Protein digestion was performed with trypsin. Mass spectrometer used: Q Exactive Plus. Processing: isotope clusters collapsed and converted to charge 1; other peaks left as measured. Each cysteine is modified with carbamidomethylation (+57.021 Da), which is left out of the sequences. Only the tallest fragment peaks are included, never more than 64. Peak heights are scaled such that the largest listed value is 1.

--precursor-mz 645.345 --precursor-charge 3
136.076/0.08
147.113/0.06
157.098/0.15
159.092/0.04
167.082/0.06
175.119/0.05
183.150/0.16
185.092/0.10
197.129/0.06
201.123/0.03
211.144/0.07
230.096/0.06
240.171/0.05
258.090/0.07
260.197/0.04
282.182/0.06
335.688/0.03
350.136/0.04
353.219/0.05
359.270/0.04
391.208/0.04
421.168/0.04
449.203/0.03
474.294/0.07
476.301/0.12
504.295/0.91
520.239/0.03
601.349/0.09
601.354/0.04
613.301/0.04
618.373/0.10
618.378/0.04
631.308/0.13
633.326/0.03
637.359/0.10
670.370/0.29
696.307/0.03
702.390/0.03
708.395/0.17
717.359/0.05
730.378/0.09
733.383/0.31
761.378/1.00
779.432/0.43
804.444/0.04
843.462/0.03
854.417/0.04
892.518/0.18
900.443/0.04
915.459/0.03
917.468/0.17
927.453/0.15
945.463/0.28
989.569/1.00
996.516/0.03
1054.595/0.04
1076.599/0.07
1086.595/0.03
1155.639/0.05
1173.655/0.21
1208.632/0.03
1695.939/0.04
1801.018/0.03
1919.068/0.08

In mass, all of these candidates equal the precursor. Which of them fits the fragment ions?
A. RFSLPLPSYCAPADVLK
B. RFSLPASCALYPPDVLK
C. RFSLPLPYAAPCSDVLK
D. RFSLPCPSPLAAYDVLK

RFSLPCPSPLAAYDVLK, option D.

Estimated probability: 0.99
Peak assignments: y1 147.113, y2 260.197, y3 359.270, y4 474.294, y5 637.359, y6 708.395, y7 779.432, y8 892.518, y9 989.569, y10 1076.599, y11 1173.655, b3 391.208, b4 504.295, b5 601.349, b6 761.378, b8 945.463, b8-H2O 927.453, b11-H2O 1208.632, a4 476.301, a6 733.383, a8 917.468, internal-PS-CO 157.098, internal-PS-H2O 167.082, internal-LP-CO 183.150, internal-PS 185.092, internal-SL 201.123, internal-LP 211.144, internal-PC-CO 230.096, internal-PC 258.090, internal-PLA 282.182, internal-AYD 350.136, internal-PLAA 353.219, internal-AAYD 421.168, internal-AYDV 449.203, internal-PLAAYD 631.308, imm Y 136.076